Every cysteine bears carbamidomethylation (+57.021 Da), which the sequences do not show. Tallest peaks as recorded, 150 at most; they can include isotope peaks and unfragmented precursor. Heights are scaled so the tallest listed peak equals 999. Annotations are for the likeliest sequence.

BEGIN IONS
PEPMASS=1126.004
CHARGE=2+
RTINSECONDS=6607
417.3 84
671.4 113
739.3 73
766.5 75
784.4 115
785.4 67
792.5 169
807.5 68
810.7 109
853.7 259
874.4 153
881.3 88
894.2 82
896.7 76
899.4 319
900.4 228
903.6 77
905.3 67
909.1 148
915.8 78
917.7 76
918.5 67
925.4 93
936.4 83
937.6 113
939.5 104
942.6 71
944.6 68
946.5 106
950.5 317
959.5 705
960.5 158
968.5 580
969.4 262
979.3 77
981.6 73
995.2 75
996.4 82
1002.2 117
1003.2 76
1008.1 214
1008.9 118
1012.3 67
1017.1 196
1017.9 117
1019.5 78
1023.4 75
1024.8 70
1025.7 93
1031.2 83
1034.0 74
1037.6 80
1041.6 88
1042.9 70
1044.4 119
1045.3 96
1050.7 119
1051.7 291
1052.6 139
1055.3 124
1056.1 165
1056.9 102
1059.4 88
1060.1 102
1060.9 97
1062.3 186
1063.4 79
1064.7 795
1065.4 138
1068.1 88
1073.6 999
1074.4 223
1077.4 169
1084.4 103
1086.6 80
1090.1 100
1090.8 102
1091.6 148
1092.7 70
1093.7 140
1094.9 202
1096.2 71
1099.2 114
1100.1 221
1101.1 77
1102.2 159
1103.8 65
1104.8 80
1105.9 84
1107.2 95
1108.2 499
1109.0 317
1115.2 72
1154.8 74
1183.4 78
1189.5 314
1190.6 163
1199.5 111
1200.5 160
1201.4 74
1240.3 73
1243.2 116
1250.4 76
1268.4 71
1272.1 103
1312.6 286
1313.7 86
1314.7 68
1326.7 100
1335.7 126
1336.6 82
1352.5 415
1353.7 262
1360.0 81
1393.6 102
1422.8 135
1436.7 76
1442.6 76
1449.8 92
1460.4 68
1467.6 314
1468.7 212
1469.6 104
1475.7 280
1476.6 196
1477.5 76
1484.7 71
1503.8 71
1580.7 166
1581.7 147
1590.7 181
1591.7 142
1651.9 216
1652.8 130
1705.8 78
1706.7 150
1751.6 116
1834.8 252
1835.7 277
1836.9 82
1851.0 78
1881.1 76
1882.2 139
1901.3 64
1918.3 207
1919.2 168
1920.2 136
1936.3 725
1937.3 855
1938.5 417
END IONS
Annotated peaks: 417.3 is y4; 939.5 is y8; 1189.5 is y10 +HL; 1352.5 is y11 +Y; 1467.6 is y12 +D; 1580.7 is y13 +L; 1034.0 is y18²⁺; 671.4 is b7; 784.4 is b8 +L; 899.4 is b9 +D; 1199.5 is b11 +YH; 1312.6 is b12 +L; 1475.7 is b13 +Y; 1590.7 is b14 +D; 1705.8 is b15 +D; 1834.8 is b16 +E; 968.5 is b17²⁺ +T; 766.5 is b8-H2O; 1044.4 is b10-H2O; 1073.6 is b19²⁺ or y19-H2O²⁺; 785.4 is b8+i; 900.4 is b9+i; 1045.3 is b10-H2O+i; 1190.6 is y10+i; 1313.7 is b12+i; 1353.7 is y11+i; 1468.7 is y12+i; 1476.6 is b13+i; 1581.7 is y13+i; 1591.7 is b14+i; 1835.7 is b16+i
Match: SPGETQALDYHLYDDETPLS
Probability: 0.99
Molecular formula: C98H143N23O38
Matched intensity: 29%
Backbone bonds with an ion: 12 of 19
Specificity: one end was not made by the enzyme
Order not shown by the fragments: S1-P2, G3-A7, P18-S20

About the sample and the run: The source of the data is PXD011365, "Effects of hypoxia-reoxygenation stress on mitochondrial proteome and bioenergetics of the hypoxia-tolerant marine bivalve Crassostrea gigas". The sample originates from Magallana gigas. Sample conditions: material: gill mitochondria; extract: phosphoprotein-enriched mitochondrial proteins. enzyme=trypsin. Spectra were acquired by CID fragmentation. Expect fragment mass errors of up to 0.5 m/z.